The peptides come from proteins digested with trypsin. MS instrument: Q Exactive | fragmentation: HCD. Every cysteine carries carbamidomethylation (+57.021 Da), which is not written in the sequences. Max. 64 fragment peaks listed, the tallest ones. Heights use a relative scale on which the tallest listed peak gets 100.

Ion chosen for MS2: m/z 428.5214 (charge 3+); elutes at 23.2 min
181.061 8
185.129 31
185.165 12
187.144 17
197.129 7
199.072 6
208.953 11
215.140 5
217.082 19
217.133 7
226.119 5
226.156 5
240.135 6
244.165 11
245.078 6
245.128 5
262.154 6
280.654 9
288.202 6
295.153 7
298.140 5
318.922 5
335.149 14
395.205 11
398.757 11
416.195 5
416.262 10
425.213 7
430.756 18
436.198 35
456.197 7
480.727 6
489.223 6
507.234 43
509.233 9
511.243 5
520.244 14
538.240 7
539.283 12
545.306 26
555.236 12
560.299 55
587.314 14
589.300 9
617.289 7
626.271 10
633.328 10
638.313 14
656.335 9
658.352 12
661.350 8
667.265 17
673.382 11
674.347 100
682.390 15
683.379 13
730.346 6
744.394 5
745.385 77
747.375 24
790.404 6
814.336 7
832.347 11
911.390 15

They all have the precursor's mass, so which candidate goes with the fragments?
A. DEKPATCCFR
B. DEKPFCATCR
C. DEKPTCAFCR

Answer: B
Matches among the b and y ions: 5 for A, 10 for B and 6 for C.

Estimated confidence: almost certain
Annotated peaks: 217.082 a2; 245.078 b2; 335.149 y2; 436.198 y3; 456.197 y7++; 489.223 y4-H2O; 507.234 y4; 511.243 y8-H2O++; 520.244 y8++; 589.300 a5; 617.289 b5; 667.265 y5; 814.336 y6; 911.390 y7